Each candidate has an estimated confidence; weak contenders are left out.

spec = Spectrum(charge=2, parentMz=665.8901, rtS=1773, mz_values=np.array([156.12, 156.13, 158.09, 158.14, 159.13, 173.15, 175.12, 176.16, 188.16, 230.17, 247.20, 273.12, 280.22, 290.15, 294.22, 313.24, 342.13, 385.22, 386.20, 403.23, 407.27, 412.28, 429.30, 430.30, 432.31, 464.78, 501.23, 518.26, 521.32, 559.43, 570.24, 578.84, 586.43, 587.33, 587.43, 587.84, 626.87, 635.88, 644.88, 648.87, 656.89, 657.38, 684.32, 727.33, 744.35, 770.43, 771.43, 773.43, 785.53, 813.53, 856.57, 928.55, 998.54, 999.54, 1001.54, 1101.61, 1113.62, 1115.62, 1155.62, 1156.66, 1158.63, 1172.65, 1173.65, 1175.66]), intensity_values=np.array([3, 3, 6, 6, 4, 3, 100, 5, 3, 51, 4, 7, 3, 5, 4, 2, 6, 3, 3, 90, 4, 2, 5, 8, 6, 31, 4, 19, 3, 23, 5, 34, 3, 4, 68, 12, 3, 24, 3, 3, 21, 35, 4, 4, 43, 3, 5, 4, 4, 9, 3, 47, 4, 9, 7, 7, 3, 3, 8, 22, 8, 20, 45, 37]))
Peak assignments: 175.12 y1; 290.15 y2; 403.23 y3; 518.26 y4; 744.35 y6; 587.43 b1; 813.53 b3; 928.55 b4; 464.78 b4++; 521.32 b5++; 1156.66 b6; 578.84 b6++; 158.09 y1-NH3; 273.12 y2-NH3; 385.22 y3-H2O; 386.20 y3-NH3; 501.23 y4-NH3; 727.33 y6-NH3; 559.43 a1; 785.53 a3; 656.89 precursor-H2O++; 657.38 precursor-NH3++; 342.13 internal-PED; 570.24 internal-PEDLD; 230.17 intact tag
Possible peptides:
  [TMT6plex]-K[TMT6plex]PEDLDR | 99%
Chemical formula: C52[13C]8H101N13[15N]2O18; Theoretical neutral mass: 1329.7658 Da; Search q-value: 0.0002; Order not fixed by the main ion series: P2-E3

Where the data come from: The material is from Drosophila melanogaster. Cleavage enzyme: trypsin. How were the spectra acquired? On Orbitrap Fusion, using HCD.